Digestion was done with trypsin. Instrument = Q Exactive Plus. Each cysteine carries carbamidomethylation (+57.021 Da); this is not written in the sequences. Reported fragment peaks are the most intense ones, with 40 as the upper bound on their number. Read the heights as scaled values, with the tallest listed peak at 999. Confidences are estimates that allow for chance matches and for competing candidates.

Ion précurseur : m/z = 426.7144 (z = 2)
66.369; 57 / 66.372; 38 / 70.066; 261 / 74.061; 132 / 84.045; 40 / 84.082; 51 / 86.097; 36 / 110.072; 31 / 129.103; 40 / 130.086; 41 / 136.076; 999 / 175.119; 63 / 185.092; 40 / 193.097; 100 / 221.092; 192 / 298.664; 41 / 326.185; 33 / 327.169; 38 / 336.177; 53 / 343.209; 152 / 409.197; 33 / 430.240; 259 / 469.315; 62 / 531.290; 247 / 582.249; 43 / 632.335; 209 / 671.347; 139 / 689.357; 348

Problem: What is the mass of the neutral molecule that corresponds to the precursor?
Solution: Applying (m/z − 1.00728) × 2 yields 851.414 Da.

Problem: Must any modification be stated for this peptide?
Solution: Modifications to report: none.

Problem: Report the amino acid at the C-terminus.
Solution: The residue is arginine (R).

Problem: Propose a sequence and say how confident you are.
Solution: YGTTSPAR 99%

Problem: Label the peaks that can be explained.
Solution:
70.066  imm P
74.061  imm T
136.076  imm Y
175.119  y1
185.092  internal SP
193.097  a2
221.092  b2
326.185  y3-NH3
336.177  y7-H2O²⁺
343.209  y3
430.240  y4
531.290  y5
632.335  y6
671.347  y7-H2O
689.357  y7

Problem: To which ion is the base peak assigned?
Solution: The ion imm Y accounts for m/z 136.076: the immonium ion of tyrosine.

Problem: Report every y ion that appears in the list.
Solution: y1, y3, y4, y5, y6 and y7.

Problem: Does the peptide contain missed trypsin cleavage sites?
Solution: Missed sites: 0.

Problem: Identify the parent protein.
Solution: Early transcribed membrane protein (PBANKA_0517000, A0A509AH76), residues 184 to 191.